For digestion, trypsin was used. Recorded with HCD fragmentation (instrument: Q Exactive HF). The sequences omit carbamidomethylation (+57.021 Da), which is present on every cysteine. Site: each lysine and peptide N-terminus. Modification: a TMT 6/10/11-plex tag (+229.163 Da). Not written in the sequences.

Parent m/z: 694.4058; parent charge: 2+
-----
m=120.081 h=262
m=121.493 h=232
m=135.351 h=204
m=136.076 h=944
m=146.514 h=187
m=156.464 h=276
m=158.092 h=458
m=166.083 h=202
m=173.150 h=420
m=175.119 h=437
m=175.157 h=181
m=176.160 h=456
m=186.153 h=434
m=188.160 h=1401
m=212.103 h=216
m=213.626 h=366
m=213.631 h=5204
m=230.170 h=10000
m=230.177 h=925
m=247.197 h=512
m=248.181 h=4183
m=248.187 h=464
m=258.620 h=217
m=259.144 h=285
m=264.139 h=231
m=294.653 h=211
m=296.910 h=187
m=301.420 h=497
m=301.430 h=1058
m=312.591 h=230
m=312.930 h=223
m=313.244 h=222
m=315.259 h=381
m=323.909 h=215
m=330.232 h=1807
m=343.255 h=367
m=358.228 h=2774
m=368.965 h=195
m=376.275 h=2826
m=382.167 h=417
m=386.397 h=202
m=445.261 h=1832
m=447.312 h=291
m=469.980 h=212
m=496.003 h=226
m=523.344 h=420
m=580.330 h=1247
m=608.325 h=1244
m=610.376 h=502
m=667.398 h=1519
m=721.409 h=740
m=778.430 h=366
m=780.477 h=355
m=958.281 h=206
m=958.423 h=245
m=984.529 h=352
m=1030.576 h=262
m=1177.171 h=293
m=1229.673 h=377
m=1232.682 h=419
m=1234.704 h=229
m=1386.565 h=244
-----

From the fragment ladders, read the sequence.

The precursor ion (m/z 694.4058, charge 2+) has a neutral mass of 1386.797 Da.

y series, C-terminal end first, starting from the mass of water plus a proton (19.018):
y1 376.275: +357.257 = K(+229.16)
y2 523.344: +147.069 = F
y3 610.376: +87.032 = S
y4 667.398: +57.022 = G
y5 780.477: +113.079 = L/I
y7 1030.576: +250.099 = perhaps S + Y (order unknown)
From the final y ion to the whole peptide (MH+): 357.23 = Q with the terminal +229.16

b ladder, read from the N-terminal end, beginning with a proton (1.007):
b1 358.228: +357.221 = Q with the terminal +229.16
b2 445.261: +87.033 = S
b3 608.325: +163.064 = Y
b4 721.409: +113.084 = L/I
b5 778.430: +57.021 = G
From the last b ion up to MH+ less water: 591.36 = an unassigned stretch

The sequence assigned to this spectrum is QSYLGSFK, and its computed mass is 1386.791 Da. Note that the steps do not separate L from I.

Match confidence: 99%
Fragment matches:
Imm-F: 120.081
Imm-Y: 136.076
cleaved tag: 230.170
a1: 330.232
b1: 358.228
y1: 376.275
b2: 445.261
y2: 523.344
a3: 580.330
b3: 608.325
y3: 610.376
y4: 667.398
b4: 721.409
b5: 778.430
y5: 780.477
y7: 1030.576